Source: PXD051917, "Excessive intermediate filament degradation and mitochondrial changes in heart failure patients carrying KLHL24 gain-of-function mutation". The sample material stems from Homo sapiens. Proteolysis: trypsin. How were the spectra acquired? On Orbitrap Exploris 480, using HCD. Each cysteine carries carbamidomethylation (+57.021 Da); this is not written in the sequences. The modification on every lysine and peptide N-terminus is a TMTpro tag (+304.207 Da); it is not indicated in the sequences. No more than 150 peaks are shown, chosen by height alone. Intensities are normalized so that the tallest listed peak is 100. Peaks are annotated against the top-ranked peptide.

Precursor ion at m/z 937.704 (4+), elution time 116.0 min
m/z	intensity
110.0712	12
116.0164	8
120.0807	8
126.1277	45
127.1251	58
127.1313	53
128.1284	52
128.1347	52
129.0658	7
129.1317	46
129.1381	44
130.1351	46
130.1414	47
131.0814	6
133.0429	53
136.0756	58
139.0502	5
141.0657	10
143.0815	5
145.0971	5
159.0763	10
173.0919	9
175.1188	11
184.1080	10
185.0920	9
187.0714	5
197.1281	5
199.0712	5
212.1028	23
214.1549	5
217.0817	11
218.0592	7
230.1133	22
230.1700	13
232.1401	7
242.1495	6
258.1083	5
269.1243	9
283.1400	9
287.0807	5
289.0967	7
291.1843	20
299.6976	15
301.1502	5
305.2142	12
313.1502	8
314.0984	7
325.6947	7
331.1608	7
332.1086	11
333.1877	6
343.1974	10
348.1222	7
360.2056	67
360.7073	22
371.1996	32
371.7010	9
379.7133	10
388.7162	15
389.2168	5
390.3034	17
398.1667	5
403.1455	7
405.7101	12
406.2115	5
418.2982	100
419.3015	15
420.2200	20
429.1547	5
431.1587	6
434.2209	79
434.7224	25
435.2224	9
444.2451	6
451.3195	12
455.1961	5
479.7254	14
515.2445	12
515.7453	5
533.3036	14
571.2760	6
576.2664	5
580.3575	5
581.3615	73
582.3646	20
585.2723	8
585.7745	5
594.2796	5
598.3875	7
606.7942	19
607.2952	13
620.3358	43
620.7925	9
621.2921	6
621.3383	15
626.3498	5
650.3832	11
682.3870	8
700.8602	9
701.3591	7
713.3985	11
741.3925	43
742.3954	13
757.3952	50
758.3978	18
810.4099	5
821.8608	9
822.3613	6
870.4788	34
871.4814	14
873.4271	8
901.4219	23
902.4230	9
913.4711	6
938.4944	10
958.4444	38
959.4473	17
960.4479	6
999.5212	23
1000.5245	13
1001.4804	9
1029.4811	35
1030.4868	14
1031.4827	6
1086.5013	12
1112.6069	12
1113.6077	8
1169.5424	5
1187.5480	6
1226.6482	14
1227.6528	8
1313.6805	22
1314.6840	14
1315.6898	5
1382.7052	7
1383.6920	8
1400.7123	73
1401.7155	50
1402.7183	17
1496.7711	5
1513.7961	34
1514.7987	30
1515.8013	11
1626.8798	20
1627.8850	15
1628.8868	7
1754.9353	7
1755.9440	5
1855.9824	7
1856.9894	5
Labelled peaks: 110.0712: Imm-H, 126.1277: tag reporter, 127.1251: tag reporter, 127.1313: tag reporter, 128.1284: tag reporter, 128.1347: tag reporter, 129.0658: internal-GA, 129.1317: tag reporter, 129.1381: tag reporter, 130.1351: tag reporter, 130.1414: tag reporter, 131.0814: internal-GT-CO, 133.0429: Imm-C(cam), 136.0756: Imm-Y, 141.0657: internal-GT-H2O, 143.0815: internal-AA, 145.0971: internal-TA-CO, 159.0763: internal-GT, 173.0919: internal-TA, 175.1188: y1, 187.0714: internal-AD, 199.0712: internal-DT-H2O, 212.1028: internal-TQ-H2O, 214.1549: internal-QL-CO, 217.0817: internal-DT, 218.0592: internal-CG, 230.1133: internal-TQ, 232.1401: y2, 242.1495: internal-QL, 258.1083: internal-AAD, 289.0967: internal-CGA, 301.1502: internal-AGTA, 305.2142: whole tag, 313.1502: internal-TTQ-H2O, 314.0984: internal-DTD-H2O, 331.1608: internal-TTQ, 332.1086: internal-DTD, 333.1877: y3, 343.1974: internal-TQL, 348.1222: internal-TDM, 390.3034: a1, 403.1455: internal-ADTD, 418.2982: b1, 419.3015: b1 isotope, 420.2200: y4, 444.2451: internal-TTQL, 533.3036: y5, 581.3615: b2, 582.3646: b2 isotope, 620.3358: y6, 621.3383: y6 isotope, 700.8602: y13^2, 701.3591: y13^2 isotope, 713.3985: a3, 741.3925: b3, 742.3954: b3 isotope, 757.3952: y7, 758.3978: y7 isotope, 870.4788: y8, 871.4814: y8 isotope, 873.4271: a4, 901.4219: b4, 902.4230: b4 isotope, 958.4444: b5, 959.4473: b5 isotope, 960.4479: b5 2nd isotope, 999.5212: y9, 1000.5245: y9 isotope, 1001.4804: a6, 1029.4811: b6, 1030.4868: b6 isotope, 1031.4827: b6 2nd isotope, 1086.5013: b7, 1112.6069: y10, 1113.6077: y10 isotope, 1169.5424: b8-H2O, 1187.5480: b8, 1226.6482: y11, 1227.6528: y11 isotope, 1313.6805: y12, 1314.6840: y12 isotope, 1315.6898: y12 2nd isotope, 1382.7052: y13-H2O, 1383.6920: y13-NH3, 1400.7123: y13, 1401.7155: y13 isotope, 1402.7183: y13 2nd isotope, 1496.7711: y14-NH3, 1513.7961: y14, 1514.7987: y14 isotope, 1515.8013: y14 2nd isotope, 1626.8798: y15, 1627.8850: y15 isotope, 1628.8868: y15 2nd isotope, 1754.9353: y16, 1755.9440: y16 isotope, 1855.9824: y17, 1856.9894: y17 isotope
Likeliest peptide: IYCCGAGTAADTDMTTQLISSNLELHSLSTGR [0.99]
PTMs: only the fixed ones
Calculated mass: 3746.7875 Da
Bonds covered: 25 of 31
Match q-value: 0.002
Organism: Homo sapiens
Cleavage: one end was not made by the enzyme
Residues the ladder does not order: A9-T15